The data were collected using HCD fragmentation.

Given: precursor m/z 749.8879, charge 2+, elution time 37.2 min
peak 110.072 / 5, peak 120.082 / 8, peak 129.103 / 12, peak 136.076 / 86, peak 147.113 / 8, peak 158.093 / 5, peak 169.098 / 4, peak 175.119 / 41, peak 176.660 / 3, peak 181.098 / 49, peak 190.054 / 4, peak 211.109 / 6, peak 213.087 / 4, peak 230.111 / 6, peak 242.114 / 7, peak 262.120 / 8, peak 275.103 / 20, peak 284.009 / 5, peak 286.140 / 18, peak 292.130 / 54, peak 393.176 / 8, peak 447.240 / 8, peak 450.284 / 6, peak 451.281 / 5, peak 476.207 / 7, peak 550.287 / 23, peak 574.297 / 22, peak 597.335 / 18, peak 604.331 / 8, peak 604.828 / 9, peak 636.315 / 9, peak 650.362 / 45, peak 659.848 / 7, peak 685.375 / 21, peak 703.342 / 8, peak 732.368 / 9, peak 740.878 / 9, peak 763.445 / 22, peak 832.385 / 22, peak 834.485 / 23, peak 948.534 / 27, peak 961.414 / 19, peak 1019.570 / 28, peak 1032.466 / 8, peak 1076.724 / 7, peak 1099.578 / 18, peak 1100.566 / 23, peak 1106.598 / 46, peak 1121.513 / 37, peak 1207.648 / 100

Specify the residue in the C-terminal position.
That is arginine (R).

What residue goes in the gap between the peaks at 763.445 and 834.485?
They sit 71.040 apart, and that matches alanine (A) (residue mass 71.037).

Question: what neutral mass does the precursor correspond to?
1497.761 Da, i.e. (m/z − 1.00728) × 2.

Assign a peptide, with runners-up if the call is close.
* YQTSANALAEFKR: 0.99

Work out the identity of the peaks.
1207.648 y11, 136.076 imm(Y), 292.130 b2, 1106.598 y10, 650.362 y5, 175.119 y1, 1019.570 y9, 948.534 y8, 834.485 y7, 832.385 b8-NH3, 763.445 y6, 275.103 b2-NH3, 740.878 parent-H2O++, 604.828 y11++ 13C, 393.176 b3, 604.331 y11++, 1032.466 b10-NH3, 120.082 imm(F), 659.848 y12-NH3++, 450.284 y3, 158.093 y1-NH3

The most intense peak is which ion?
At m/z 1207.648: y11, corresponding to the last 11 residues (TSANALAEFKR), charge 1+.

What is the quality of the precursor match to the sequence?
By calculation the m/z is 749.8861, which means an error of +2.4 ppm.

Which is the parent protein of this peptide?
Protein FAM43A (FAM43A, Q8N2R8), residues 189 to 201.

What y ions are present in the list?
y1, y3, y5, y6, y7, y8, y9, y10 and y11.